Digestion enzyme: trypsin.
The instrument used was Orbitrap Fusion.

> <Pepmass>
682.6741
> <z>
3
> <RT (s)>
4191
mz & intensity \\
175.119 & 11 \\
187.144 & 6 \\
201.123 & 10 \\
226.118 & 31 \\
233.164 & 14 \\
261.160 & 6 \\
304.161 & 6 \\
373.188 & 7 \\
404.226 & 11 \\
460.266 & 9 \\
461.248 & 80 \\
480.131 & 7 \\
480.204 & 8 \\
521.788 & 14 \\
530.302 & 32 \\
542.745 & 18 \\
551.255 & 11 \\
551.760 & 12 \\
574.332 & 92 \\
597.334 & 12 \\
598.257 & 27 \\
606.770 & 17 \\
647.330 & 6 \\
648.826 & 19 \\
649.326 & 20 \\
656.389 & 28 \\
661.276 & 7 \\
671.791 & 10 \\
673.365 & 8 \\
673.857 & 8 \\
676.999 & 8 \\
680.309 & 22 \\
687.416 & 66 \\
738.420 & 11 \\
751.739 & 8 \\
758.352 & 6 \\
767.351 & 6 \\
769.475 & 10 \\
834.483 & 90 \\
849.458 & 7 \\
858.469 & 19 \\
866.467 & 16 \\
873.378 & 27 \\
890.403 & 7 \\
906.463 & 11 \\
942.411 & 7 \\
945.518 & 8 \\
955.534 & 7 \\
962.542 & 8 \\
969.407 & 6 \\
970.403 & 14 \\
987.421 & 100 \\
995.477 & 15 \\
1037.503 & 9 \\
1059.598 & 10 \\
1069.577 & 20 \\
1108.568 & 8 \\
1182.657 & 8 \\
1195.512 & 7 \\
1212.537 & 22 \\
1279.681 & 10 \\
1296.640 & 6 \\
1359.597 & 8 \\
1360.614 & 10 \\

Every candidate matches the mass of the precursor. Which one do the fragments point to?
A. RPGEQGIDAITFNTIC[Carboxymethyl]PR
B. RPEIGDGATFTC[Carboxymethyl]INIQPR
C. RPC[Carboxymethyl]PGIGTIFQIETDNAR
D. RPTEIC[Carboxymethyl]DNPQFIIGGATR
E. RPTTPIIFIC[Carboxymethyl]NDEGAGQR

D, which is RPTEIC[Carboxymethyl]DNPQFIIGGATR.

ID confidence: confident
What each peak is:
| m/z | ion |
|---|---|
| 175.119 | y1+ |
| 226.118 | PQ internal |
| 233.164 | FI-CO internal |
| 261.160 | FI internal |
| 373.188 | PQF internal |
| 404.226 | y4+ |
| 461.248 | y5+ |
| 521.788 | y10-NH3++ |
| 530.302 | y10++ |
| 542.745 | b9++ |
| 574.332 | y6+ |
| 597.334 | b5+ |
| 598.257 | b10-NH3++ |
| 606.770 | b10++ |
| 671.791 | b11-NH3++ |
| 676.999 | precursor-NH3+++ |
| 680.309 | b11++ |
| 687.416 | y7+ |
| 758.352 | b6+ |
| 834.483 | y8+ |
| 873.378 | b7+ |
| 945.518 | y9-NH3+ |
| 962.542 | y9+ |
| 969.407 | b8-H2O+ |
| 970.403 | b8-NH3+ |
| 987.421 | b8+ |
| 1059.598 | y10+ |
| 1195.512 | b10-NH3+ |
| 1212.537 | b10+ |
| 1359.597 | b11+ |